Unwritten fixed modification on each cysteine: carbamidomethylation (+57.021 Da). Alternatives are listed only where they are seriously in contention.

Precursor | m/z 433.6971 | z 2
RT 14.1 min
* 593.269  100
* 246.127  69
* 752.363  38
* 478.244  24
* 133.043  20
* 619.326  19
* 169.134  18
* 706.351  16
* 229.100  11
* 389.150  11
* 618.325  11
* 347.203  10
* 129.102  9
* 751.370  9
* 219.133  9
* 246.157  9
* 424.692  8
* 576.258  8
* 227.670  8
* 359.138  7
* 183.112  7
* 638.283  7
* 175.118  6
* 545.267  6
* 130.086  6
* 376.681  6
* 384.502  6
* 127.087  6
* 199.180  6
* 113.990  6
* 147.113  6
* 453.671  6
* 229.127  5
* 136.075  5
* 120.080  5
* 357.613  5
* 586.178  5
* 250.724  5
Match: CLDMTAR, 0.99
Modifications: only the fixed ones; Elemental formula: C33H59N11O12S2; Theoretical neutral mass: 865.3786 Da; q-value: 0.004; Neutral mass: 865.380 Da
Ions assigned: a1+ (133.043), y1+ (175.118), y2-NH3+ (229.127), a2+ (246.127), y2+ (246.157), y3+ (347.203), b3+ (389.150), precursor-H2O++ (424.692), y4+ (478.244), y5+ (593.269), y6+ (706.351)

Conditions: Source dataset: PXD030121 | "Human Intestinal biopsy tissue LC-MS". The analysed material came from Homo sapiens. Experimental condition: material: colon biopsy tissue; clinical group: severe ulcerative colitis; treatment: none (no infliximab history). The enzyme used for digestion was trypsin. Tandem mass spectra were obtained on Orbitrap Exploris 480 by means of HCD fragmentation.